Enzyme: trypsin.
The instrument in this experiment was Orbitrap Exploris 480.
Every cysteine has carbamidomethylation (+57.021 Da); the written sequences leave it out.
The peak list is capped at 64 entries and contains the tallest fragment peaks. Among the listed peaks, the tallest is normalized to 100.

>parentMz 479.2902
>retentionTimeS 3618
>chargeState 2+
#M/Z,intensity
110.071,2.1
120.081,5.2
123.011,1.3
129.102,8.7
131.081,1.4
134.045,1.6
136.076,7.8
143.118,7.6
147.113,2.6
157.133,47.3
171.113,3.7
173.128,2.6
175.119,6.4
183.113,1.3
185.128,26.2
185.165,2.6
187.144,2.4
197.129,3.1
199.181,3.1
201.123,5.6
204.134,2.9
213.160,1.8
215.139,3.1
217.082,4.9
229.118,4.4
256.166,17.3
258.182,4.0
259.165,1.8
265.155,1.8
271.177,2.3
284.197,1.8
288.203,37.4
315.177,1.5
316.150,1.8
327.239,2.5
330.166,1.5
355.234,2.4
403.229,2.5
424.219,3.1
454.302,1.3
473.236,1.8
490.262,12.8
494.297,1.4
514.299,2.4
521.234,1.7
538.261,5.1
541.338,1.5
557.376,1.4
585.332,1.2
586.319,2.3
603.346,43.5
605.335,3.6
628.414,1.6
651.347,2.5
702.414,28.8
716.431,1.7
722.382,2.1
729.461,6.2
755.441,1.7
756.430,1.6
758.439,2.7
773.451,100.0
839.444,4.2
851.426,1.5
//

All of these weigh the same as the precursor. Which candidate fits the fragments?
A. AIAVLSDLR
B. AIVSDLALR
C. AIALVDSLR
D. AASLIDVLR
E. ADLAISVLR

Option A: AIAVLSDLR.

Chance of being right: 0.99
Marked peaks: y7 (773.451); a2 (157.133); y5 (603.346); y2 (288.203); y6 (702.414); b2 (185.128); b3 (256.166); y4 (490.262); internal-AV-CO (143.118); y1 (175.119); internal-LS (201.123); internal-DL (229.118); internal-AV (171.113); internal-VL-CO (185.165); internal-LS-CO (173.128); y3 (403.229); a4 (327.239); b4 (355.234); y5-NH3 (586.319); y2-NH3 (271.177); internal-IAV (284.197); internal-VL (213.160); y4-NH3 (473.236); internal-LSD (316.150); y7-H2O (755.441); y7-NH3 (756.430); internal-LS-H2O (183.113); y5-H2O (585.332)
Probably mixed in: GTSELVEALNGYGK, 3+, precursor 479.91. Ions: y1 (147.113); y2 (204.134); y4 (424.219); y5 (538.261); y6 (651.347); y7 (722.382); y8 (851.426)